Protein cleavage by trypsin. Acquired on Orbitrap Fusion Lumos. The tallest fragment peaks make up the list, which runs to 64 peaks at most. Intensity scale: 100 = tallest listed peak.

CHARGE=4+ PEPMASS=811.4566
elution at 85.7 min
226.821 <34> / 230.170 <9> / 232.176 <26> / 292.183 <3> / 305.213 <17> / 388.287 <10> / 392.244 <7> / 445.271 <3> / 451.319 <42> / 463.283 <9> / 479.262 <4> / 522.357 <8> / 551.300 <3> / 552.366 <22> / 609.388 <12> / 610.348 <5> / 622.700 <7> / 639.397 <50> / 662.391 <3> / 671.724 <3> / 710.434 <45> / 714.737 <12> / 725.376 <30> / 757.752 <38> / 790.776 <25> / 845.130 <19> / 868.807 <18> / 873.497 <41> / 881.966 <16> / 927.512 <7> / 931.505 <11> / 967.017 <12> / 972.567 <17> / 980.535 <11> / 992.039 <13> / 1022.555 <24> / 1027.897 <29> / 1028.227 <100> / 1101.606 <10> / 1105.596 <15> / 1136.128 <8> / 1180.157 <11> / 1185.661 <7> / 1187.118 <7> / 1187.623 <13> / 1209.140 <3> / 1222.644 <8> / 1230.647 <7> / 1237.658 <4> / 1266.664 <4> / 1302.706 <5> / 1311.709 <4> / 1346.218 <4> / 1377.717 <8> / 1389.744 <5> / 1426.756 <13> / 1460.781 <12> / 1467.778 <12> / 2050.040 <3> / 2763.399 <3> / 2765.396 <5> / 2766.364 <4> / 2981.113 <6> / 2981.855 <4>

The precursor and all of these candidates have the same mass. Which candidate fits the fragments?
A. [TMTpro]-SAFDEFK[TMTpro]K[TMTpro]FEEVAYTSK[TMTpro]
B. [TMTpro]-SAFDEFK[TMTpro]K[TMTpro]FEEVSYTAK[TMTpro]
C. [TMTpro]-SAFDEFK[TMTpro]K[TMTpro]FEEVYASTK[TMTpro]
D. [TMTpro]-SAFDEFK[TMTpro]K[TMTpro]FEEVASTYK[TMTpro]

Answer: C ([TMTpro]-SAFDEFK[TMTpro]K[TMTpro]FEEVYASTK[TMTpro]).

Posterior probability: 0.99
What each peak is: 639.397 (y3); 710.434 (y4); 451.319 (y1); 873.497 (y5); 757.752 (b11 3+); 725.376 (b4); 790.776 (b12 3+); 552.366 (y2); 845.130 (b13 3+); 868.807 (b14 3+); 305.213 (whole tag); 972.567 (y6); 714.737 (b10 3+); 931.505 (b16 3+); 1101.606 (y7); 463.283 (b2); 1377.717 (y9); 1136.128 (b11 2+); 927.512 (y15 3+); 1230.647 (y8); 392.244 (b1); 622.700 (b8 3+); 1185.661 (b12 2+); 1302.706 (b14 2+); 610.348 (b3); 1346.218 (b15 2+); 671.724 (b9 3+); 445.271 (b2-H2O)